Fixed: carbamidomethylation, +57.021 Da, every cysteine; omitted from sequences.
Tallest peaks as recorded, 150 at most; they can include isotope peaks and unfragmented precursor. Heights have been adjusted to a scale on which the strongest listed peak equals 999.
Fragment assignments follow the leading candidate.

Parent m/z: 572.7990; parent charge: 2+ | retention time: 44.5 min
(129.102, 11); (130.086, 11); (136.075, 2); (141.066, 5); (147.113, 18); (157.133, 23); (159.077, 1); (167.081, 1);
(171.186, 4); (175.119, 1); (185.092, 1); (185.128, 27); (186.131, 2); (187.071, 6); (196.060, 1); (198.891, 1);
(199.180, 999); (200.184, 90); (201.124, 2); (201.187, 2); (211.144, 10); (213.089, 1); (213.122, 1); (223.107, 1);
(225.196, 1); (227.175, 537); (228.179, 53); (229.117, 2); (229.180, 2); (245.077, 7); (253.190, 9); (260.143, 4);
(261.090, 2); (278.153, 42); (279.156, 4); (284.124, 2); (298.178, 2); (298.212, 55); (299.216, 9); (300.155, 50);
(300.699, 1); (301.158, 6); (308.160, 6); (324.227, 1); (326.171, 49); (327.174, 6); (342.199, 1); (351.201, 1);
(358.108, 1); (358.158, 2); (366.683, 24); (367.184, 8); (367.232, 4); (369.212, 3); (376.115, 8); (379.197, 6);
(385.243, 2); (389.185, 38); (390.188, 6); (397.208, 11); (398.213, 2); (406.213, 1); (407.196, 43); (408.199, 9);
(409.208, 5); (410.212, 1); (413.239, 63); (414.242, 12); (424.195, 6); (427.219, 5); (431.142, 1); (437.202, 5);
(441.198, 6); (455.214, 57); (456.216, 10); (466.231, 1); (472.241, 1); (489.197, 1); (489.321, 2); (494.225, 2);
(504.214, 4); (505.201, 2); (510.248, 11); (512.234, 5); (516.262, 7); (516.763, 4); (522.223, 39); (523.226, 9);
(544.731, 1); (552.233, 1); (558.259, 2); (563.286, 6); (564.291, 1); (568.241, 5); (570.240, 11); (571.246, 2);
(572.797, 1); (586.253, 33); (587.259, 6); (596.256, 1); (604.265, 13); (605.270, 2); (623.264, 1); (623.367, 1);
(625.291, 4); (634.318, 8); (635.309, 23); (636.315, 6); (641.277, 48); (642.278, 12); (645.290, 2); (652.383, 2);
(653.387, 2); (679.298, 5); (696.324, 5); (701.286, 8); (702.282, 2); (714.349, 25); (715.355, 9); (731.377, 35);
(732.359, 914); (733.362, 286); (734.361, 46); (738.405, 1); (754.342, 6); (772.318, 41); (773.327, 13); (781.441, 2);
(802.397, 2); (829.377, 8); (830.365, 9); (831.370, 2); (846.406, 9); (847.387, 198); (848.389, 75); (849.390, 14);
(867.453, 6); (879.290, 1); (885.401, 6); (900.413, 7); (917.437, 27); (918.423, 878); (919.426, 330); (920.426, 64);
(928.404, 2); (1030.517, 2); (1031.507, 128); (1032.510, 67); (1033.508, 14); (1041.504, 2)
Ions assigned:
129.10: y1-H2O
130.09: y1-NH3
147.11: y1
157.13: internal-LA-CO
159.08: internal-AD-CO
185.09: internal-DP-CO
185.13: internal-LA
186.13: internal-LA+i
187.07: internal-AD
199.18: a2
200.18: a2+i
201.12: internal-LD-CO
201.19: a2+2i
211.14: internal-PL
213.09: internal-DP
227.18: b2
228.18: b2+i
229.12: internal-LD
229.18: b2+2i
245.08: internal-DQ[Deamidated]
260.14: y2-H2O
261.09: internal-Q[Deamidated]M
278.15: y2
279.16: y2+i
284.12: internal-ADP
298.21: b3
299.22: b3+i
300.16: internal-LAD
301.16: internal-LAD+i
326.17: internal-DPL
327.17: internal-DPL+i
358.16: internal-LDQ[Deamidated]
366.68: y6²⁺
367.18: y6²⁺+i
376.12: internal-DQ[Deamidated]M
385.24: a4
389.19: y3-H2O
390.19: y3-H2O+i
397.21: internal-LADP
398.21: internal-LADP+i
407.20: y3
408.20: y3+i
413.24: b4
414.24: b4+i
424.20: y7²⁺
441.20: internal-DPLD
455.21: internal-PLDQ[Deamidated]
456.22: internal-PLDQ[Deamidated]+i
504.21: y4-H2O
505.20: y4-NH3
516.26: y9²⁺
516.76: y9²⁺+i
522.22: y4
523.23: y4+i
572.80: precursor²⁺
586.25: internal-PLDQ[Deamidated]M
587.26: internal-PLDQ[Deamidated]M+i
635.31: y5
636.32: y5+i
714.35: y6-H2O
715.36: y6-H2O+i
732.36: y6
733.36: y6+i
734.36: y6+2i
738.41: b7
829.38: y7-H2O
830.37: y7-NH3
831.37: y7-NH3+i
847.39: y7
848.39: y7+i
849.39: y7+2i
867.45: b8
900.41: y8-H2O
918.42: y8
919.43: y8+i
920.43: y8+2i
1031.51: y9
1032.51: y9+i
1033.51: y9+2i
ID: ILADPLDQ[Deamidated]MK
Conf.: high
Modifications: deamidation on Q8; Theoretical neutral mass: 1143.5846 Da; Precursor error: -1.0 ppm; Share of listed intensity explained: 93%; From protein: Reticulon-1 (RTN1, Q16799); Position in protein: 181-190; Species: Homo sapiens; Order not fixed by the main ion series: none

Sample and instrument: Species: Homo sapiens. Protease: trypsin. Fragmentation was done with HCD.